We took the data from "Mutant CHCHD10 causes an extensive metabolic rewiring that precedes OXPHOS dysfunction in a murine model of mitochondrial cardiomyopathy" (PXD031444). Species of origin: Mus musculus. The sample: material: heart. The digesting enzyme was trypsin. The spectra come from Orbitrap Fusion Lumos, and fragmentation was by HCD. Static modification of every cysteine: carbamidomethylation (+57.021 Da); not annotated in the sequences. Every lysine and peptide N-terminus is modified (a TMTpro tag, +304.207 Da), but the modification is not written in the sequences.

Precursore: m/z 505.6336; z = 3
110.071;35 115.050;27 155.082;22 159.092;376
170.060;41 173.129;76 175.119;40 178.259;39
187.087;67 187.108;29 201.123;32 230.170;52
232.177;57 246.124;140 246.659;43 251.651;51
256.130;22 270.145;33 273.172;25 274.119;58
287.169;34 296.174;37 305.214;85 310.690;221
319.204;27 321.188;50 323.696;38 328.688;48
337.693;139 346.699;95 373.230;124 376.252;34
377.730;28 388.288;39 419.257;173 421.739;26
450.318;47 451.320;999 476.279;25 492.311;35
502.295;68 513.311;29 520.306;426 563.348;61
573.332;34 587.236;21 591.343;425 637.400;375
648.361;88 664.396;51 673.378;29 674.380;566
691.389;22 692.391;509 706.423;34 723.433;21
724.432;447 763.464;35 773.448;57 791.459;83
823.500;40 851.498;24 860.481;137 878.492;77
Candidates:
  NTATVSWK, probability 99%
Calculated monoisotopic mass: 1513.8750 Da
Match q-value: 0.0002
Neutral mass: 1513.879 Da
Labelled peaks:
110.071;35(unassigned) 115.050;27(unassigned) 155.082;22(unassigned) 159.092;376(immonium W)
170.060;41(unassigned) 173.129;76(TV-CO internal) 175.119;40(unassigned) 178.259;39(unassigned)
187.087;67(unassigned) 187.108;29(VS internal) 201.123;32(TV internal) 230.170;52(unassigned)
232.177;57(unassigned) 246.124;140(SW-CO internal) 246.659;43(unassigned) 251.651;51(unassigned)
256.130;22(unassigned) 270.145;33(unassigned) 273.172;25(unassigned) 274.119;58(SW internal)
287.169;34(unassigned) 296.174;37(unassigned) 305.214;85(intact tag) 310.690;221(y2-NH3 2+)
319.204;27(y2 2+) 321.188;50(unassigned) 323.696;38(unassigned) 328.688;48(unassigned)
337.693;139(unassigned) 346.699;95(unassigned) 373.230;124(unassigned) 376.252;34(unassigned)
377.730;28(unassigned) 388.288;39(unassigned) 419.257;173(b1) 421.739;26(unassigned)
450.318;47(unassigned) 451.320;999(y1) 476.279;25(unassigned) 492.311;35(a2)
502.295;68(b2-H2O) 513.311;29(unassigned) 520.306;426(b2) 563.348;61(a3)
573.332;34(b3-H2O) 587.236;21(unassigned) 591.343;425(b3) 637.400;375(y2)
648.361;88(unassigned) 664.396;51(a4) 673.378;29(unassigned) 674.380;566(b4-H2O)
691.389;22(unassigned) 692.391;509(b4) 706.423;34(y3-H2O) 723.433;21(unassigned)
724.432;447(y3) 763.464;35(a5) 773.448;57(b5-H2O) 791.459;83(b5)
823.500;40(y4) 851.498;24(unassigned) 860.481;137(b6-H2O) 878.492;77(b6)